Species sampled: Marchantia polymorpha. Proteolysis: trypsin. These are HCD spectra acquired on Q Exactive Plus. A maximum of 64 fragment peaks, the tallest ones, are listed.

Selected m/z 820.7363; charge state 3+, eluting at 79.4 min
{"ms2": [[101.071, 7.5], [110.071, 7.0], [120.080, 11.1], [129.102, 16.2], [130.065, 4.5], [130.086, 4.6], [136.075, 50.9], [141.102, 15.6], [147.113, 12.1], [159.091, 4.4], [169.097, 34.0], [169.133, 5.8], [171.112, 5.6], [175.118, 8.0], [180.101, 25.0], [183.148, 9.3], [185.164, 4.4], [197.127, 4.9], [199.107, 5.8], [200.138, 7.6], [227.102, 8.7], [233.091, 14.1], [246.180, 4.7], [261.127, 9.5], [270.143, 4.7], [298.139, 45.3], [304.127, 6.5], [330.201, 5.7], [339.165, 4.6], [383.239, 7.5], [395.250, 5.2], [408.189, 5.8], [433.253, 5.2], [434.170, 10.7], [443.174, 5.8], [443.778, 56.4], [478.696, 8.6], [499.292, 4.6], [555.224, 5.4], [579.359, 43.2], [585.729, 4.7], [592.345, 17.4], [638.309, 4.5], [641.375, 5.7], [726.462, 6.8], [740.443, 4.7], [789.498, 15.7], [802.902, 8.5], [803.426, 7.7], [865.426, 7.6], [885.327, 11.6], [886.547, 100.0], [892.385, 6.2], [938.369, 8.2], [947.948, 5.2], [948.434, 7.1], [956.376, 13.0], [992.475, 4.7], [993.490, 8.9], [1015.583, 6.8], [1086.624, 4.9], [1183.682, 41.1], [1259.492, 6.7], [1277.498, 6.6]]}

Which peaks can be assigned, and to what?
147.113 -> y1 | 246.180 -> y2 | 383.239 -> y3 | 579.359 -> y5 | 789.498 -> y7 | 395.250 -> y7^2+ | 886.547 -> y8 | 443.778 -> y8^2+ | 1015.583 -> y9 | 1086.624 -> y10 | 1183.682 -> y11 | 592.345 -> y11^2+ | 261.127 -> b2 | 408.189 -> b3 | 555.224 -> b4 | 956.376 -> b9 | 1277.498 -> b12 | 129.102 -> y1-18 | 130.086 -> y1-17 | 499.292 -> y9-18^2+ | 197.127 -> b2-64 | 892.385 -> b9-64 | 938.369 -> b9-18 | 1259.492 -> b12-18 | 141.102 -> int(AP-28) | 169.097 -> int(AP) | 199.107 -> int(EP-28) | 227.102 -> int(EP) | 298.139 -> int(PAE) | 433.253 -> int(PVHV) | 641.375 -> int(PPIPVH) | 110.071 -> imm H | 120.080 -> imm F | 136.075 -> imm Y

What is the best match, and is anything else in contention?
LM(+15.99)FM(+15.99)DGTGAYSAPAEPPIPVHVK - 0.99

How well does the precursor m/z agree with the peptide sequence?
theoretical_mz=820.7361; error=+0.2 ppm.